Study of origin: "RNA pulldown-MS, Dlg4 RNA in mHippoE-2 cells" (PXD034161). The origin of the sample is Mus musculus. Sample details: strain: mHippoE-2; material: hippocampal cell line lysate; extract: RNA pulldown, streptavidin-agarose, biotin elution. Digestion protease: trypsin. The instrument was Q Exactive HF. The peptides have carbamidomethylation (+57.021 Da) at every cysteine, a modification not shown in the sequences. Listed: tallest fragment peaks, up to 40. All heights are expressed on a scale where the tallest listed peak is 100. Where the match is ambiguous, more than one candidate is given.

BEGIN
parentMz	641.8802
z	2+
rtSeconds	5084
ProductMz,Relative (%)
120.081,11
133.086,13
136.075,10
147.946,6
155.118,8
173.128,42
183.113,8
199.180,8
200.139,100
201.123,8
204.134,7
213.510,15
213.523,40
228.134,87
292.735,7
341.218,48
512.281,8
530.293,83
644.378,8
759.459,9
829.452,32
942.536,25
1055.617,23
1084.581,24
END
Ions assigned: y2 = 204.134, y6 = 530.293, y8 = 829.452, y9 = 942.536, y10 = 1055.617, b2 = 228.134, b3 = 341.218, y6-H2O = 512.281, a2 = 200.139
Ranked matches:
  NIIIWLPTGAGK (0.90)
Modified residues: none
Mass error: +1.0 ppm
Matched intensity: 66%
Bond coverage: 5 of 11
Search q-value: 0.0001
Source protein: ATP-dependent RNA helicase DHX58 (Dhx58, Q99J87)
Protein's organism: Mus musculus
Order not shown by the fragments: N1-I2, W5-L6, P7-A10, G11-K12